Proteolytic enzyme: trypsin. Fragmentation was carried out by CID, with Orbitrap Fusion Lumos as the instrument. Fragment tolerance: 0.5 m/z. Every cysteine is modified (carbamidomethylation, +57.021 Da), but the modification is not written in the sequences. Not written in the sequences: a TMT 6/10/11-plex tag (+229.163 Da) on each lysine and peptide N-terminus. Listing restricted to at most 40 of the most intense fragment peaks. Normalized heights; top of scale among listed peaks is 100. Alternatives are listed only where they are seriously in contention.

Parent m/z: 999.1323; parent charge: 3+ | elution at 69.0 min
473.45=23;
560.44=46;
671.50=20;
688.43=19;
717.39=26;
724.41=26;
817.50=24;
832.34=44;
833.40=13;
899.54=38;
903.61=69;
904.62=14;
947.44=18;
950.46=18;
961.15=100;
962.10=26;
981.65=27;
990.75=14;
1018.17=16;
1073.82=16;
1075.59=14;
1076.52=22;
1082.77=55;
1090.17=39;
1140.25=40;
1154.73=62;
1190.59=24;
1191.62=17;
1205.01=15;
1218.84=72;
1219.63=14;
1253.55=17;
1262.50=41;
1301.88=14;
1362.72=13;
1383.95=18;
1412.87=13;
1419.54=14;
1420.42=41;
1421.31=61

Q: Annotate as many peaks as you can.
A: 560.44 = y3; 671.50 = y4-NH3; 688.43 = y4; 717.39 = b5; 724.41 = b9^2; 817.50 = y5; 832.34 = b6; 833.40 = b6 iso1; 903.61 = b12^2; 961.15 = b13^2; 1018.17 = y13^2; 1075.59 = y7; 1082.77 = y14^2; 1090.17 = b15^2; 1140.25 = y15^2; 1154.73 = b16^2; 1190.59 = y8; 1191.62 = y8 iso1; 1218.84 = b17^2; 1253.55 = y17-NH3^2 or y17-H2O^2; 1262.50 = y17^2; 1362.72 = y10

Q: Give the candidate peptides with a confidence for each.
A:
  GADEDDEKEWGDDEEEQPSK | very strong

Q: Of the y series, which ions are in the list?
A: y3, y4, y5, y7, y8, y10, y13, y14, y15 and y17.